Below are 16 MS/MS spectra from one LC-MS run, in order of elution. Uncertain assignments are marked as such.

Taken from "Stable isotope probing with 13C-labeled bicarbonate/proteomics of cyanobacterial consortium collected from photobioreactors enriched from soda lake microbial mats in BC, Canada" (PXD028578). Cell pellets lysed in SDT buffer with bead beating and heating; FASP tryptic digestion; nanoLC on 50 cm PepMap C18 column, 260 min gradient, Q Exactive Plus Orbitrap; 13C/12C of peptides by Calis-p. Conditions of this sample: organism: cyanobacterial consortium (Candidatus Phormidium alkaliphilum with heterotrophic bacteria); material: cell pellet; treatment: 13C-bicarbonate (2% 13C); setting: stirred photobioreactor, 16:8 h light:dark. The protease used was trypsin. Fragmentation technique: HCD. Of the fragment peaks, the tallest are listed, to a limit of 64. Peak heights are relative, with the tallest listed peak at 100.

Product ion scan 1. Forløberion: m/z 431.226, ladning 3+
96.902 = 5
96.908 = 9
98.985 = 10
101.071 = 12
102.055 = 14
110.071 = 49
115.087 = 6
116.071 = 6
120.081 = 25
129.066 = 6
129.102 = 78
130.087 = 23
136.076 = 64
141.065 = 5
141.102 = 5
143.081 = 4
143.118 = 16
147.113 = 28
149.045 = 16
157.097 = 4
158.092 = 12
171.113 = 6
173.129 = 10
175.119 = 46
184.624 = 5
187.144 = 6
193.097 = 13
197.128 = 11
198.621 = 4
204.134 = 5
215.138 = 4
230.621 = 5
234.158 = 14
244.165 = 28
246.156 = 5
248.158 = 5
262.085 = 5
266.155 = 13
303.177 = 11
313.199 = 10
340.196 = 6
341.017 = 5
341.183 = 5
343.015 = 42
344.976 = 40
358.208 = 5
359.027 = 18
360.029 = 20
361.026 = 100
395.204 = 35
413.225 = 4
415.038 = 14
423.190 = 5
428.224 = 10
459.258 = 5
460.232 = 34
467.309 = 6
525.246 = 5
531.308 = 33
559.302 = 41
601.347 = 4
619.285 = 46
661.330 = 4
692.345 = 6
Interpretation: GRVM(ox)VIC(cam)TNPK via the M+1 peak
Est. probability: 0.99
Assignments:
y1	147.113
y2	244.165
y3	358.208
y4	459.258
y5	619.285
b3	313.199
b4	460.232
b4(2+)	230.621
b5	559.302
y1-18	129.102
y1-17	130.087
y3-18	340.196
y3-17	341.183
a5	531.308

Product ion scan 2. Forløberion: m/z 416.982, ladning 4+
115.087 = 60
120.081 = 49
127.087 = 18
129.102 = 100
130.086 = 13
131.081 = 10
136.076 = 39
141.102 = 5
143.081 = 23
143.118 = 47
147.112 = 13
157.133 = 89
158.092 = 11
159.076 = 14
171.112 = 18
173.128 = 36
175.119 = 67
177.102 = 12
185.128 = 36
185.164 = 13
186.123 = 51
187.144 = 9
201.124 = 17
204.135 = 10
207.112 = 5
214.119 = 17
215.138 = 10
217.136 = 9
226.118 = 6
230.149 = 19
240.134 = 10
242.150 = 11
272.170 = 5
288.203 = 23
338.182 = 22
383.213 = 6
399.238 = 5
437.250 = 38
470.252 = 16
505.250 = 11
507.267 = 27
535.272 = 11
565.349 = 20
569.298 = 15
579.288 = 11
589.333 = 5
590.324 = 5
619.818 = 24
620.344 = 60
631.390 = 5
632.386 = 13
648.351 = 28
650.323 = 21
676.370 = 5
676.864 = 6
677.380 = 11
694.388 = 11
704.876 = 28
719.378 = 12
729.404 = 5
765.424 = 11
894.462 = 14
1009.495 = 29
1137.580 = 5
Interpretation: AALGLTKDEAEKVYR via the M+1 peak
Est. probability: 0.99
Assignments:
y1	175.119
y2	338.182
y3	437.250
y4	565.349
y5	694.388
y6	765.424
y6(2+)	383.213
y7	894.462
y8	1009.495
y8(2+)	505.250
y9	1137.580
y9(2+)	569.298
y10(2+)	619.818
y11(2+)	676.370
y12(2+)	704.876
y12(3+)	470.252
b2	143.081
y1-17	158.092
a2	115.087
internal-ALG	242.150
immonium Y	136.076

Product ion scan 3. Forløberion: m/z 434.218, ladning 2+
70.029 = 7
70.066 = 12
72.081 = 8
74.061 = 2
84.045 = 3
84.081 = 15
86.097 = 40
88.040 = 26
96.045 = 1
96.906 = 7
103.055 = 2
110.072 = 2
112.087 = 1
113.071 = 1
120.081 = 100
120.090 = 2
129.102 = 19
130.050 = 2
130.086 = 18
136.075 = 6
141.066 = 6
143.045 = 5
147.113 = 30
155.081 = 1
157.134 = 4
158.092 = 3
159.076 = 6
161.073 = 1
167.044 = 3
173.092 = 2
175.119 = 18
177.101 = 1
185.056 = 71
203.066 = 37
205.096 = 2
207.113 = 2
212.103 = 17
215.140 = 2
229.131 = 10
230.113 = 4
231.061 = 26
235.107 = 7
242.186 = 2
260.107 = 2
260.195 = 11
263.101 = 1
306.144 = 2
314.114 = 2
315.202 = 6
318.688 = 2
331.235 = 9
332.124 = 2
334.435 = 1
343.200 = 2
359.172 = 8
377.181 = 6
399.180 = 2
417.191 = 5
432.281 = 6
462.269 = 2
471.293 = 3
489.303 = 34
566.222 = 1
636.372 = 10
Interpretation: DDFGTAIK via the M+1 peak
Est. probability: 0.99
Assignments:
y1	147.113
y2	260.195
y3	331.235
y4	432.281
y5	489.303
y6	636.372
y6(2+)	318.688
b2	231.061
y1-18	129.102
y1-17	130.086
y2-18	242.186
y5-18	471.293
a1	88.040
a2	203.066
internal-GT-18	141.066
internal-TA-18	155.081
internal-GT	159.076
internal-TA	173.092
internal-FG-28	177.101
internal-FG	205.096
internal-GTA-18	212.103
internal-GTA	230.113
internal-DF-28	235.107
internal-DF	263.101
internal-FGT	306.144
internal-GTAI	343.200
internal-FGTA	377.181
immonium T	74.061
immonium K-17	84.081
immonium L/I	86.097
immonium F	120.081

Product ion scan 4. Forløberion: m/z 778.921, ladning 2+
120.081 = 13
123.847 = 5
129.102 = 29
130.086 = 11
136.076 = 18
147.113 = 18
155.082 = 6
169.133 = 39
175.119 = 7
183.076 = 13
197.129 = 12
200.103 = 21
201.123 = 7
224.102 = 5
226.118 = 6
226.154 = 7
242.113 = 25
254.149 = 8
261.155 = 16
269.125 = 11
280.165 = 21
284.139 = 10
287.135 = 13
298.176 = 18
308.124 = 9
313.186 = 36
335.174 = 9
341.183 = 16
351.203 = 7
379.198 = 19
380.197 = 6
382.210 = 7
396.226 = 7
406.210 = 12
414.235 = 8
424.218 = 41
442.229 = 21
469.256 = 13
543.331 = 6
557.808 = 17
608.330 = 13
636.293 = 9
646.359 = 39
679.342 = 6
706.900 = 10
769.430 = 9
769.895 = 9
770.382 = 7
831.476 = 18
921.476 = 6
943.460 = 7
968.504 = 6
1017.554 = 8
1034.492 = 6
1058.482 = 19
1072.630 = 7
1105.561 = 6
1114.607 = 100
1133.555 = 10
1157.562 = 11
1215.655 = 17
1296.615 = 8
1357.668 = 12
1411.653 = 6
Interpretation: SGPVTPWGKPTLGMK via the M+1 peak
Est. probability: 0.99
Assignments:
y1	147.113
y3	335.174
y6	646.359
y8	831.476
y9	1017.554
y10	1114.607
y10(2+)	557.808
y11	1215.655
y11(2+)	608.330
b3	242.113
b4	341.183
b5	442.229
y1-18	129.102
y1-17	130.086
b3-18	224.102
b5-18	424.218
a4	313.186
a5	414.235
internal-GPV	254.149
internal-PVT-18	280.165
internal-PVT	298.176
internal-PWGK	469.256

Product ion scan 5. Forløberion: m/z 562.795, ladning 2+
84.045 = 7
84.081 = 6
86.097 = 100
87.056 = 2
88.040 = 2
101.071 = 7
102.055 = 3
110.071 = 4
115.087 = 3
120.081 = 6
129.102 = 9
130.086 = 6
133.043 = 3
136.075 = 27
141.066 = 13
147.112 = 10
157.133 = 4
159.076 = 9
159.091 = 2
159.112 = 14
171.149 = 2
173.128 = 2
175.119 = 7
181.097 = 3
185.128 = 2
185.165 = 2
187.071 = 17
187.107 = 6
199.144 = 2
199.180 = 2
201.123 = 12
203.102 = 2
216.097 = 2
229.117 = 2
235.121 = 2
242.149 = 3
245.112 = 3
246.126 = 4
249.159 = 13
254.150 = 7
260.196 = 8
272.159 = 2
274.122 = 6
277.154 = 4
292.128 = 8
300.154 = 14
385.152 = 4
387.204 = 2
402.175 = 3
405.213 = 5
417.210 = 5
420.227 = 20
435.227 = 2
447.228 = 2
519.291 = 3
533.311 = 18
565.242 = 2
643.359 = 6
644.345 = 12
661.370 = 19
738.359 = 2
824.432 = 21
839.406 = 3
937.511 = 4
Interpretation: ADLYQIC(cam)LK via the M+1 peak
Est. probability: 0.99
Assignments:
y1	147.112
y2	260.196
y3	420.227
y4	533.311
y5	661.370
y6	824.432
y7	937.511
b2	187.071
b3	300.154
y1-18	129.102
y1-17	130.086
y5-17	644.345
a2	159.076
a3	272.159
internal-DL-28	201.123
internal-DL	229.117
internal-QI	242.149
internal-IC(cam)-28	246.126
internal-LY-28	249.159
internal-IC(cam)	274.122
internal-LY	277.154
internal-YQ	292.128
internal-IC(cam)L	387.204
internal-LYQ	405.213
internal-YQIC(cam)	565.242
immonium Q-17	84.045
immonium K-17	84.081
immonium L/I	86.097
immonium D	88.040
immonium Q	101.071
immonium C(cam)	133.043
immonium Y	136.075

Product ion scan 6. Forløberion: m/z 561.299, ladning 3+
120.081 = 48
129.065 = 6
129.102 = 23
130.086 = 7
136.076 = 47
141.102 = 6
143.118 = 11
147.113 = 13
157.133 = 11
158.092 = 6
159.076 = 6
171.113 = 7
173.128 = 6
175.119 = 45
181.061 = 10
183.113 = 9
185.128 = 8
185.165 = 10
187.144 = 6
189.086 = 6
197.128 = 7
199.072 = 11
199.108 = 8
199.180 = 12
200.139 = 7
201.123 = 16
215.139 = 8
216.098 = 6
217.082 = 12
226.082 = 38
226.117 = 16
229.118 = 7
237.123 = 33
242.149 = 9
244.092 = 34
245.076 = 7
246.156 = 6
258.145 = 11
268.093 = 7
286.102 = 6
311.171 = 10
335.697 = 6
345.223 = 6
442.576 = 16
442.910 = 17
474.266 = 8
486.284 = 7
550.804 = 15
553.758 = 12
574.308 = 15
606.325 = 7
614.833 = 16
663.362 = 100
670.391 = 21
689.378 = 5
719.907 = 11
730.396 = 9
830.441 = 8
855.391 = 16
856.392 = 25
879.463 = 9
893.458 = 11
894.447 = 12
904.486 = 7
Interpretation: ENLPQELVRD(me)EVAR
Est. probability: 0.55
Other possibilities: ENLPQELVR(me)DEVAR (0.30)
Assignments under the best match:
y1	175.119
y2	246.156
y3	345.223
y4	474.266
y8(2+)	486.284
y9(2+)	550.804
y10(2+)	614.833
y11(2+)	663.362
y11(3+)	442.576
y12(2+)	719.907
b2	244.092
y1-17	158.092
y10-17(2+)	606.325
b2-18	226.082
a2	216.098
y11(3+) iso1	442.910

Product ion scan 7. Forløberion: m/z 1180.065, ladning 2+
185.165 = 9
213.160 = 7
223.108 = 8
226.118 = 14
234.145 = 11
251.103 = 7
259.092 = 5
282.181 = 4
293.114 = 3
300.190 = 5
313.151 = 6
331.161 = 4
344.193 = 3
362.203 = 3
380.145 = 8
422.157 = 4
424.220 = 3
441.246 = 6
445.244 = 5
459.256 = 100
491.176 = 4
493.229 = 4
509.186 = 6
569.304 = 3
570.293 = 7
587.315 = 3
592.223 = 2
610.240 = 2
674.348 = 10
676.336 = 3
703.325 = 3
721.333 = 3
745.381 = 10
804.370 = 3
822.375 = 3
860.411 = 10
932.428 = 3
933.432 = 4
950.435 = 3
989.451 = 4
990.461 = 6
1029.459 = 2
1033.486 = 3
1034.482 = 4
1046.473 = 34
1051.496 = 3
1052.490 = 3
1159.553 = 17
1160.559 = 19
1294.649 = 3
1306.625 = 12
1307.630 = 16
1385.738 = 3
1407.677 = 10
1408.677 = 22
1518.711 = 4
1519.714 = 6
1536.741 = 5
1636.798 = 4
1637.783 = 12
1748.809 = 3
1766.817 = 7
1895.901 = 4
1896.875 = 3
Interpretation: LVSYEETQTFLGEDASQPQSK via the M+2 peak
Est. probability: 0.99
Assignments:
y2	234.145
y3	362.203
y4	459.256
y5	587.315
y6	674.348
y7	745.381
y8	860.411
y9	989.451
y10	1046.473
y11	1159.553
y12	1306.625
y13	1407.677
y15	1636.798
y18(2+)	1029.459
b2	213.160
b3	300.190
b6	721.333
b7	822.375
b8	950.435
b9	1051.496
y3-18	344.193
y4-18	441.246
y5-18	569.304
y5-17	570.293
y14-17	1518.711
y16-17	1748.809
b3-18	282.181
b4-18	445.244
b6-18	703.325
b7-18	804.370
b8-18	932.428
b8-17	933.432
b9-18	1033.486
b9-17	1034.482
a2	185.165
internal-SY-28	223.108
internal-QP	226.118
internal-SY	251.103
internal-EE	259.092
internal-YE	293.114
internal-SQP	313.151
internal-TQT	331.161
internal-SYE	380.145
internal-YEE	422.157
internal-SYEE	509.186
y9 iso1	990.461
y11 iso1	1160.559
y12 iso1	1307.630
y13 iso1	1408.677
y14-17 iso1	1519.714

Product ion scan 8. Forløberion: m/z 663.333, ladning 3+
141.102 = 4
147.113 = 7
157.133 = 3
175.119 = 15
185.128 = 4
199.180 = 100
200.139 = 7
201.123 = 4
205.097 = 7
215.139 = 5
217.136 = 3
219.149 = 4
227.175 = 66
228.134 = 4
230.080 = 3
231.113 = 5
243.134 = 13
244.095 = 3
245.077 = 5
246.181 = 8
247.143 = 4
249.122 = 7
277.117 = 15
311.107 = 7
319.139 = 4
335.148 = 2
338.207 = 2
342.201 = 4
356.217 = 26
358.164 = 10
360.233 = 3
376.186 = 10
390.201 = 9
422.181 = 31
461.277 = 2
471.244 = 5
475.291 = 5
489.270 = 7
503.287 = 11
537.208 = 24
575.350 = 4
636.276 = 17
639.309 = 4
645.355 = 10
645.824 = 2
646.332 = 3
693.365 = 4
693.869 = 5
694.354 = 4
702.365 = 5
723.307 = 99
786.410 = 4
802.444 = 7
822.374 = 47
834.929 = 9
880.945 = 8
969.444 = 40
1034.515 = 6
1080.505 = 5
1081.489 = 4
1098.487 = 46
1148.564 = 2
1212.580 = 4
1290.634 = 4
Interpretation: FGNPWEIARPEDTVEVK via the M+1 peak
Est. probability: 0.75
Assignments:
y1	147.113
y2	246.181
y12(2+)	693.365
y13(2+)	786.410
y14(2+)	834.929
b2	205.097
b3	319.139
y12(2+) iso1	693.869

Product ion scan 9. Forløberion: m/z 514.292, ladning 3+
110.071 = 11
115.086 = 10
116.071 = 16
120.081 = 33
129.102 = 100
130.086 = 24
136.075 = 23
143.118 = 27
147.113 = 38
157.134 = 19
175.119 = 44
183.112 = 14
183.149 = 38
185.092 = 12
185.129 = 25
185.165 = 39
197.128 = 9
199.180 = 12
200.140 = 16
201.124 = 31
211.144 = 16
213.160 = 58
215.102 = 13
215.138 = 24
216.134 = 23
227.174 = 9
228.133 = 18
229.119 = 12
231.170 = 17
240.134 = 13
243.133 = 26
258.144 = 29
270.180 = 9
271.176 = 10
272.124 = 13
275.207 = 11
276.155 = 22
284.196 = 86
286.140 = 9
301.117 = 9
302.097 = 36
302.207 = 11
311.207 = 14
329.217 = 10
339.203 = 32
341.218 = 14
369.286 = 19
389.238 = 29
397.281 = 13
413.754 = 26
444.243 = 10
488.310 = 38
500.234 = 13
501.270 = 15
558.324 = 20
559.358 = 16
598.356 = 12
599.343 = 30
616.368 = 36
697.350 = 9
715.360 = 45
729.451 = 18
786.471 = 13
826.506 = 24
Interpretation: SKLN(deam)GVDPLQVLEK
Est. probability: 0.99
Assignments:
y1	147.113
y2	276.155
y3	389.238
y4	488.310
y5	616.368
y6	729.451
y7	826.506
y7(2+)	413.754
b2	216.134
b3	329.217
b4	444.243
b5	501.270
b7	715.360
y1-18	129.102
y1-17	130.086
y2-18	258.144
y5-18	598.356
y5-17	599.343
b3-18	311.207
b7-18	697.350
internal-N(deam)GV	272.124
internal-LN(deam)G	286.140
internal-PLQ	339.203
internal-LQV	341.218

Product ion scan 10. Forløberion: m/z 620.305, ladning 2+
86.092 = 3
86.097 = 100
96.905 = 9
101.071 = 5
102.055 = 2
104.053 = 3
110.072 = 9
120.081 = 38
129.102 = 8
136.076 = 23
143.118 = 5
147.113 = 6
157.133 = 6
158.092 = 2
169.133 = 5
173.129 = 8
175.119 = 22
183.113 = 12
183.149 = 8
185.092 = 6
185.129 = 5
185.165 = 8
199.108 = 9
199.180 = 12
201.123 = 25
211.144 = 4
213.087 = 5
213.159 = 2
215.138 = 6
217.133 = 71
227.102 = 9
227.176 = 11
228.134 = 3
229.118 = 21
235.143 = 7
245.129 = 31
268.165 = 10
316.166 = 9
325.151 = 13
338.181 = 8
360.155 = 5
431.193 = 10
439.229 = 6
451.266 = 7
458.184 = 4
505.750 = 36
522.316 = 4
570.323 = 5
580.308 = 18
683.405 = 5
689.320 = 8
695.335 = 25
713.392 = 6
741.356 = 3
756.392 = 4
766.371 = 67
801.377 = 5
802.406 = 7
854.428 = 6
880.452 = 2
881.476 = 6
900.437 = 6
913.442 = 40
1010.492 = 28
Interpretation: IDPFADELYR via the M+1 peak
Est. probability: 0.99
Assignments:
y1	175.119
y2	338.181
y3	451.266
y4	580.308
y5	695.335
y6	766.371
y7	913.442
y8	1010.492
y8(2+)	505.750
b2	229.118
y1-17	158.092
a2	201.123
internal-DP-28	185.092
internal-DP	213.087
internal-PF-28	217.133
internal-PF	245.129
internal-PFA	316.166
internal-DPF	360.155
internal-DPFA	431.193
immonium L/I	86.097
immonium E	102.055
immonium F	120.081
immonium Y	136.076

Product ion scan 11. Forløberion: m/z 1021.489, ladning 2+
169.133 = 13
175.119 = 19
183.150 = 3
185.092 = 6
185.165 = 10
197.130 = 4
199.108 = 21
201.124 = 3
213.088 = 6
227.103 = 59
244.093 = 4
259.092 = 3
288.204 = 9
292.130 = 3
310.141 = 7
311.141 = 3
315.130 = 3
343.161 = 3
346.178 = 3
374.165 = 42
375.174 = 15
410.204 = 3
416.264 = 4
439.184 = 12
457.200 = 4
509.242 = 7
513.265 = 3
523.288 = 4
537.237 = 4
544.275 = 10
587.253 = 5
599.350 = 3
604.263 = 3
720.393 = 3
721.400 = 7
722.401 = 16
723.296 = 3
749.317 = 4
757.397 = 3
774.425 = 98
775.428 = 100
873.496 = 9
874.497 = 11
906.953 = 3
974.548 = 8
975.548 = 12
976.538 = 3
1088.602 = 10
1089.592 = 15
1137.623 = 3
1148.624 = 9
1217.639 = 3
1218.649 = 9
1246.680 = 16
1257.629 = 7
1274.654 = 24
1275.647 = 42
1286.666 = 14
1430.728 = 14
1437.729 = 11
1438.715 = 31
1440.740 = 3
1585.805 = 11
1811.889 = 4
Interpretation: ETPEFYGENTVPNFQLR via the M+1 peak
Est. probability: 0.98
Assignments:
y1	175.119
y2	288.204
y3	416.264
y6	774.425
y7	873.496
y8	974.548
y9	1088.602
y10	1217.639
y11	1274.654
y12	1437.729
b4	457.200
b5	604.263
y6-17	757.397
y11-17	1257.629
b2-18	213.088
b3-18	310.141
b4-18	439.184
b6-18	749.317
internal-PEFY	537.237
y6 iso1	775.428
y7 iso1	874.497
y8 iso1	975.548
y10 iso1	1218.649
y11 iso1	1275.647

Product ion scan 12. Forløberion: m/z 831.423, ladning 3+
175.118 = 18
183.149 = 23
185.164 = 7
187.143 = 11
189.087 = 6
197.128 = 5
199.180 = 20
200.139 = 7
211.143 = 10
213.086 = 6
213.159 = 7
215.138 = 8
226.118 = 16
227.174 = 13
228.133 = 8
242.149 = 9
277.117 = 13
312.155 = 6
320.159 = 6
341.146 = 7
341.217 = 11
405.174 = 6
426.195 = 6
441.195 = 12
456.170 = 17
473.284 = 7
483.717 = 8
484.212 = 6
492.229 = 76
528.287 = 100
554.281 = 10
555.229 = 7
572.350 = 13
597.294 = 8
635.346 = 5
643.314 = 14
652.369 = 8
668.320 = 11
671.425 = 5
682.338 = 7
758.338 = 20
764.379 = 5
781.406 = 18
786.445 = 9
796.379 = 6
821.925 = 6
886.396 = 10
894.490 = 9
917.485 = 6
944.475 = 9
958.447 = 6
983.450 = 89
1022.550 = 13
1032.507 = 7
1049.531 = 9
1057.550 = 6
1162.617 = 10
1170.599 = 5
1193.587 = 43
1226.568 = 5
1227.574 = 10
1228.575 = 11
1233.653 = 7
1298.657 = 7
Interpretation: LINPDVEIQFEPLPQDDPQQR via the M+1 peak
Est. probability: 0.99
Assignments:
y1	175.118
y4	528.287
y5	643.314
y6	758.338
y7	886.396
y8	983.450
y8(2+)	492.229
y10	1193.587
y10(2+)	597.294
b2	227.174
b3	341.217
b6	652.369
b7	781.406
b8	894.490
b9	1022.550
b11	1298.657
y8-17(2+)	483.717
b7-17	764.379
a2	199.180
internal-PL-28	183.149
internal-IN-28	200.139
internal-PL	211.143
internal-PD	213.086
internal-PQ	226.118
internal-IN	228.133
internal-IQ	242.149
internal-FE	277.117
internal-PDV	312.155
internal-PQD	341.146
internal-QFE	405.174
internal-NPDV	426.195
internal-PDVE	441.195
internal-PQDD	456.170
internal-PDVEI	554.281
internal-PDVEIQ	682.338

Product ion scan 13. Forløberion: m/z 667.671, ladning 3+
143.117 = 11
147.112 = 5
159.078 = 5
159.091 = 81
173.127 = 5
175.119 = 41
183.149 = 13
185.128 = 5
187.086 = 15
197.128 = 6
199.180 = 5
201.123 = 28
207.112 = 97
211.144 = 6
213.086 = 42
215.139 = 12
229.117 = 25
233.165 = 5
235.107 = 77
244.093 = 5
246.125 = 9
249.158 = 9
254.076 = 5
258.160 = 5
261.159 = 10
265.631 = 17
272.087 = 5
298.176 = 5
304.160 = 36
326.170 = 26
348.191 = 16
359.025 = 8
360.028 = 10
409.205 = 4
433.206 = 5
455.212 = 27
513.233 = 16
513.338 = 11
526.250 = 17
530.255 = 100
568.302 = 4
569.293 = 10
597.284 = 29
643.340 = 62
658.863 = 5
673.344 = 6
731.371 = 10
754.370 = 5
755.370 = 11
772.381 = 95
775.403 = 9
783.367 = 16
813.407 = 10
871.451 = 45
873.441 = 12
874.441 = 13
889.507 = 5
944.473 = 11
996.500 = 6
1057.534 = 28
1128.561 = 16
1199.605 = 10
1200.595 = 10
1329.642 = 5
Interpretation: GEALERPPVWM(ox)MRQAGR via the M+1 peak
Est. probability: 0.15
Other possibilities: GEALERPPVWMM(ox)RQAGR via the M+1 peak (0.15)
Assignments under the best match:
y1	175.119
y7(2+)	433.206
y8(2+)	526.250
b10(2+)	568.302
a2	159.078
immonium W	159.091

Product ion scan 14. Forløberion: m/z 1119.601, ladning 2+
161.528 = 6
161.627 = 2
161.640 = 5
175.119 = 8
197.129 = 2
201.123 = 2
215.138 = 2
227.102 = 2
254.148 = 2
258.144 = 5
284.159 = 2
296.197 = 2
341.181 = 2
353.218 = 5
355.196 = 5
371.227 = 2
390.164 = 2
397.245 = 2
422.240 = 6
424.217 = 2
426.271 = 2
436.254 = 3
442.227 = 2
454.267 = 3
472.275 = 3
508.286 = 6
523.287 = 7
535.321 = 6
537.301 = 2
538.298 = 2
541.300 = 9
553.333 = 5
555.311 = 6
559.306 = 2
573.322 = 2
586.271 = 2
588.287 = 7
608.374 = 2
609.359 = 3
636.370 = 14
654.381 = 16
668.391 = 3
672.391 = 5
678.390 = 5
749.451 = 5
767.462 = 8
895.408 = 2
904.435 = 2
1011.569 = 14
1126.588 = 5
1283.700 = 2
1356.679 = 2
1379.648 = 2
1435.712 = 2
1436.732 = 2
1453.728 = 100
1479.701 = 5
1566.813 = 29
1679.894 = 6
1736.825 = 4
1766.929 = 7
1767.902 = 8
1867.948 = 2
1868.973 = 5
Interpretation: VGTLTSIIPSE(me)DGYIGLGYIR
Est. probability: 0.85
Assignments:
y1	175.119
y4	508.286
y6	678.390
y9	1011.569
y10	1126.588
y12	1356.679
y13	1453.728
y14	1566.813
y15	1679.894
y16	1766.929
b3	258.144
b4	371.227
b5	472.275
b6	559.306
b7	672.391
y13-18	1435.712
b4-18	353.218
b5-18	454.267
b6-18	541.300
b7-18	654.381
b8-18	767.462
internal-TL-18	197.129
internal-SI	201.123
internal-TL	215.138

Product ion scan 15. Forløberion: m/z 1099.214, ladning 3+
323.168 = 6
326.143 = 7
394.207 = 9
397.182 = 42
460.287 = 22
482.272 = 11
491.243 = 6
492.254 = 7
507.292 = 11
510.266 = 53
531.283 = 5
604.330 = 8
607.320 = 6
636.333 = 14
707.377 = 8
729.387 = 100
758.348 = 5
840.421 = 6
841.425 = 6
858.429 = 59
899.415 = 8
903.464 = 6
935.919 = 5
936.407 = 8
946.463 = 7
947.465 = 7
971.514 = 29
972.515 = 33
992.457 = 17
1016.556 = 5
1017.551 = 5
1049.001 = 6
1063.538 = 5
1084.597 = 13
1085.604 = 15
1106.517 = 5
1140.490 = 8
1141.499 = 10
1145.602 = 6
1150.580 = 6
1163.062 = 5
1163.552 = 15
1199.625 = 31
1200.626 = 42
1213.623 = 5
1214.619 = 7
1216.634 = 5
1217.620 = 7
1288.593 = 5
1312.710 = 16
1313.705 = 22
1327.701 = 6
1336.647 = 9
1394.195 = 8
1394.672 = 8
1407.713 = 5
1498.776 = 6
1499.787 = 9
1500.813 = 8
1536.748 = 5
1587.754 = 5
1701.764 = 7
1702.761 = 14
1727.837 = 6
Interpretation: GLIREDFDPVAIAQAYEAGGASC(cam)LSVLTDQK via the M+1 peak
Est. probability: 0.30
Other possibilities: GLIREDFDPVAIAQ(deam)AYEAGGASC(cam)LSVLTDQK (0.05)
Assignments under the best match:
y4	491.243
y5	604.330
y9	1063.538
y10	1150.580
b8	946.463
b11	1213.623
b11(2+)	607.320
b27-17(2+)	1394.195
b8 iso1	947.465
b11 iso1	1214.619

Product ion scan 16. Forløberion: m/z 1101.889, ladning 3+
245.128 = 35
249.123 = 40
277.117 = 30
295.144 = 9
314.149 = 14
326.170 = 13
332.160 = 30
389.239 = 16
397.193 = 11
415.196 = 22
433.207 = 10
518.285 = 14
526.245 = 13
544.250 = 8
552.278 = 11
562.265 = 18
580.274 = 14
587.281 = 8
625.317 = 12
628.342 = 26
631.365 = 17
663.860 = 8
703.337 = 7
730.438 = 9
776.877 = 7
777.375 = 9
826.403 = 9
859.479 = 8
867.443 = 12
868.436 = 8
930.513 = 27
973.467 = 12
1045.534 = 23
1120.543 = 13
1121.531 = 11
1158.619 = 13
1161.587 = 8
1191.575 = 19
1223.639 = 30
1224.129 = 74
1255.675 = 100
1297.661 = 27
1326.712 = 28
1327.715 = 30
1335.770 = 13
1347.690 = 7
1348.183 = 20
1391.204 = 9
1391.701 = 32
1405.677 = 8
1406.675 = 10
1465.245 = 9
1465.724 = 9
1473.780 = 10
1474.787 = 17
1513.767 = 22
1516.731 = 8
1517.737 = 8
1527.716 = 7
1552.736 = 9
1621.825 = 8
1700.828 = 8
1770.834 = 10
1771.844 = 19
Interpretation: FQ(deam)PFSTFPASDRDLAFFAPIDAEVLELEK via the M+2 peak
Est. probability: 0.45
Other possibilities: FQPFSTFPASDRDLAFFAPIDAEVLELEK via the M+3 peak (0.45)
Assignments under the best match:
y3	389.239
y4	518.285
y5	631.365
y6	730.438
y7	859.479
y8	930.513
y9	1045.534
y10	1158.619
y11	1255.675
y11(2+)	628.342
y12	1326.712
y12(2+)	663.860
y13	1473.780
y22(2+)	1223.639
y24(2+)	1347.690
y25(2+)	1391.204
b2	277.117
b20-17(2+)	1120.543
a2	249.123
internal-PF	245.128
internal-FF	295.144
internal-PFS-18	314.149
internal-PID	326.170
internal-PFS	332.160
internal-PFST	433.207
internal-PFSTF	580.274
internal-PIDAEV	625.317
y12 iso1	1327.715
y24(2+) iso1	1348.183
y25(2+) iso1	1391.701
y13 iso1	1474.787